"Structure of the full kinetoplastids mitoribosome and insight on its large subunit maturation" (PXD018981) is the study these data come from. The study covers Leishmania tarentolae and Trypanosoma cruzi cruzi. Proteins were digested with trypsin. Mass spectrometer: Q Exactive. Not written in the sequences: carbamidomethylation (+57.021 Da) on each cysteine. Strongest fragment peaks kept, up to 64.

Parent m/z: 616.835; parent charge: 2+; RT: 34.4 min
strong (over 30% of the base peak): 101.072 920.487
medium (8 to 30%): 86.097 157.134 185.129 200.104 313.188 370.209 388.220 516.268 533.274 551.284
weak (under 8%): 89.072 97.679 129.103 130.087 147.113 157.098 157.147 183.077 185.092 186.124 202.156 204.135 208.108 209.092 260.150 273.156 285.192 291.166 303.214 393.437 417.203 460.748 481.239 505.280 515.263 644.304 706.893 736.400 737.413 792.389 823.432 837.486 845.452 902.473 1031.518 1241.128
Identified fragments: 86.097 imm. L/I, 101.072 imm. Q, 129.103 y1-H2O+, 130.087 y1-NH3+, 147.113 y1+, 157.098 PS-CO internal, 157.134 a2+, 185.092 PS internal, 185.129 b2+, 186.124 y2-H2O+, 200.104 AQ internal, 204.135 y2+, 273.156 y3-H2O+, 285.192 a3+, 291.166 y3+, 313.188 b3+, 370.209 y4-H2O+, 388.220 y4+, 460.748 y9++, 516.268 y10-NH3++, 533.274 y5-H2O+, 551.284 y5+, 736.400 y7+, 823.432 y8+, 845.452 b8+, 902.473 y9-H2O+, 920.487 y9+, 1031.518 y10-NH3+
Peptide call: LAQPSGKYPSGK [very strong]
PTMs: none | Intensity explained: 90% | Bonds covered: 9 of 11 | Protein match: Uncharacterized protein (LtaPh_3224700, A0A640KQ02) | Location: 246-257 | Protein's organism: Leishmania tarentolae | Stretches of unproven order: L1-A2, G6-K7